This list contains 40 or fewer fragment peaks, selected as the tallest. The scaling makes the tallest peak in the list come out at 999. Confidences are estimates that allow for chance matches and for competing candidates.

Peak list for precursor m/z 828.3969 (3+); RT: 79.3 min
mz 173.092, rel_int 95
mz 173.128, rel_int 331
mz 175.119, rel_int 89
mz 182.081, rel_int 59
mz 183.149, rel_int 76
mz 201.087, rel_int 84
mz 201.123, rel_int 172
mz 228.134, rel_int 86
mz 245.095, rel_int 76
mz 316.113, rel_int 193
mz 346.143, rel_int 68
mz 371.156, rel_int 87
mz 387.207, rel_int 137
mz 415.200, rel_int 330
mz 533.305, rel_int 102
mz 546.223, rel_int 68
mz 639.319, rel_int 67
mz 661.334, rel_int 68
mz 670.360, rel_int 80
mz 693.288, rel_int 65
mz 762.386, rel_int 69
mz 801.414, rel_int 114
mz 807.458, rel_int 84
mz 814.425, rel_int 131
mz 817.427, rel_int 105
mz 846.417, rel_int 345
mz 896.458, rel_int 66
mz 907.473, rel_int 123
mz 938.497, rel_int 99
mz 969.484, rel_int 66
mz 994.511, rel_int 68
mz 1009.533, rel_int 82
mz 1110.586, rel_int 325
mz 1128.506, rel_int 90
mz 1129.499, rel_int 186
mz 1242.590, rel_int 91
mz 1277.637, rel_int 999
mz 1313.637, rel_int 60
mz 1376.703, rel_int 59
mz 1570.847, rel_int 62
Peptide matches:
- AEDMVFVPM[+15.9949]AVPWSPEHQLQR (prob. 0.99)
Mods: oxidation on M9; Monoisotopic mass: 2482.1773 Da; Intensity explained: 50%; Bond coverage: 10 of 20; Protein: Amine oxidase [copper-containing] 3 (AOC3, Q16853)
Assigned peaks:
mz 173.092, rel_int 95, id a2
mz 173.128, rel_int 331, id n/a
mz 175.119, rel_int 89, id y1
mz 182.081, rel_int 59, id n/a
mz 183.149, rel_int 76, id n/a
mz 201.087, rel_int 84, id b2
mz 201.123, rel_int 172, id n/a
mz 228.134, rel_int 86, id n/a
mz 245.095, rel_int 76, id int. PM[+15.9949]
mz 316.113, rel_int 193, id b3
mz 346.143, rel_int 68, id int. DMV
mz 371.156, rel_int 87, id n/a
mz 387.207, rel_int 137, id n/a
mz 415.200, rel_int 330, id int. VPM[+15.9949]A
mz 533.305, rel_int 102, id n/a
mz 546.223, rel_int 68, id b5
mz 639.319, rel_int 67, id y10 2+
mz 661.334, rel_int 68, id n/a
mz 670.360, rel_int 80, id n/a
mz 693.288, rel_int 65, id b6
mz 762.386, rel_int 69, id n/a
mz 801.414, rel_int 114, id n/a
mz 807.458, rel_int 84, id n/a
mz 814.425, rel_int 131, id n/a
mz 817.427, rel_int 105, id n/a
mz 846.417, rel_int 345, id y14 2+
mz 896.458, rel_int 66, id n/a
mz 907.473, rel_int 123, id y7
mz 938.497, rel_int 99, id n/a
mz 969.484, rel_int 66, id y16 2+
mz 994.511, rel_int 68, id y8
mz 1009.533, rel_int 82, id n/a
mz 1110.586, rel_int 325, id n/a
mz 1128.506, rel_int 90, id n/a
mz 1129.499, rel_int 186, id n/a
mz 1242.590, rel_int 91, id n/a
mz 1277.637, rel_int 999, id y10
mz 1313.637, rel_int 60, id n/a
mz 1376.703, rel_int 59, id y11
mz 1570.847, rel_int 62, id n/a

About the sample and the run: Derived from Homo sapiens. Conditions of this sample: material: lung tissue; clinical group: adjacent non-malignant lung tissue; method: nanoLC-MS/MS, Q Exactive Plus, data-dependent, label-free. The method of fragmentation was HCD.